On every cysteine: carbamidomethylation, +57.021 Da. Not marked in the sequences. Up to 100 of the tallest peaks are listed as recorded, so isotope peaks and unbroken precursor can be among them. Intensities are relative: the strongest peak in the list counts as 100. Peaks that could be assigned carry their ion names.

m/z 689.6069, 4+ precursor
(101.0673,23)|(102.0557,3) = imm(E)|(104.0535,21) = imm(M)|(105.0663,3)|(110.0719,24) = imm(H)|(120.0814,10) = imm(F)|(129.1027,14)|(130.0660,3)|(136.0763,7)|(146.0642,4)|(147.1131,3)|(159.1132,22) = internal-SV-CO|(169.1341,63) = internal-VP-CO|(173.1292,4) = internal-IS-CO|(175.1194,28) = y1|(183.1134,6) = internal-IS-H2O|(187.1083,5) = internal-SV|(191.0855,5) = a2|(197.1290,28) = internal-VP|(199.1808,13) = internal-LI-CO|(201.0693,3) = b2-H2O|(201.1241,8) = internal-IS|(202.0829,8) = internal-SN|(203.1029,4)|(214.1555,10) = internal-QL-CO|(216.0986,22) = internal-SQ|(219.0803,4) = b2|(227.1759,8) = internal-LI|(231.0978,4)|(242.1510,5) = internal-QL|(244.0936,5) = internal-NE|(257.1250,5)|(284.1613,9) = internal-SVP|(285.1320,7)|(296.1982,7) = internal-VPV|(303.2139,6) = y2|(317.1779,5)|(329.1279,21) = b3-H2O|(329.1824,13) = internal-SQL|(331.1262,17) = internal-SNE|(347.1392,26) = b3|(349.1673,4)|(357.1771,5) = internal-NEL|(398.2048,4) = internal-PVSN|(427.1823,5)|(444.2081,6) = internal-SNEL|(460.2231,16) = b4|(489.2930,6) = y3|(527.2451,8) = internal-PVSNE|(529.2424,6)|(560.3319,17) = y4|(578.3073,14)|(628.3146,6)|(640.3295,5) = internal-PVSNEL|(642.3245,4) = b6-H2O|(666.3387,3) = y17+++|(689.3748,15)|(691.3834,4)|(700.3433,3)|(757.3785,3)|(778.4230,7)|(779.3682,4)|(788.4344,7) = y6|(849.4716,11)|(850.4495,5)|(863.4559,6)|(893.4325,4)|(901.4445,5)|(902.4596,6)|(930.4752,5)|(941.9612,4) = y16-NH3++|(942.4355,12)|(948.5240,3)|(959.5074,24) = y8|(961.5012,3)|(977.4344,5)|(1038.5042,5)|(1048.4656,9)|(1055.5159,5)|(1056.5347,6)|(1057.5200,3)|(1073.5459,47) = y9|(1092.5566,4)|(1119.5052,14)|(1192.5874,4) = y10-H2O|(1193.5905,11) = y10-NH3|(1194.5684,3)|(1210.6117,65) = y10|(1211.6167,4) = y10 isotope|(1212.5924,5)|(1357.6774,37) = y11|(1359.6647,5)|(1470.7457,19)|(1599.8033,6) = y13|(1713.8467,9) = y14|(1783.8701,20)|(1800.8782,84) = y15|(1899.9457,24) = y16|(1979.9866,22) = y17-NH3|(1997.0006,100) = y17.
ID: MSQLISVPVSNELFHNGNVEAWKR (prob. 99%)
Matched intensity: 74%
Bond coverage: 17 of 23
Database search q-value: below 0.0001
Source protein: Uncharacterized protein (FUT82_10540, A0A0B7GX27)
Position in protein: 234-257
Neutral mass: 2754.398 Da
Residues whose order the peaks leave open: M1-S2, I5-V7, E12-L13, G17-N18, V19-E20
Probable second peptide in the scan: TEAERFDQAAVASIFQAGR, 3+, precursor 689.68. Ions: b2 231.0978, y5 578.3073, y7 778.4230, y9 948.5240, b8 977.4344, b9 1048.4656, b10 1119.5052

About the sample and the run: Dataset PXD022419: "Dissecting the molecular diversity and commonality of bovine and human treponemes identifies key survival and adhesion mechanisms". Conditions of this sample: material: cell pellet. Proteins were proteolysed with trypsin. Measurements were performed with Q Exactive as the instrument.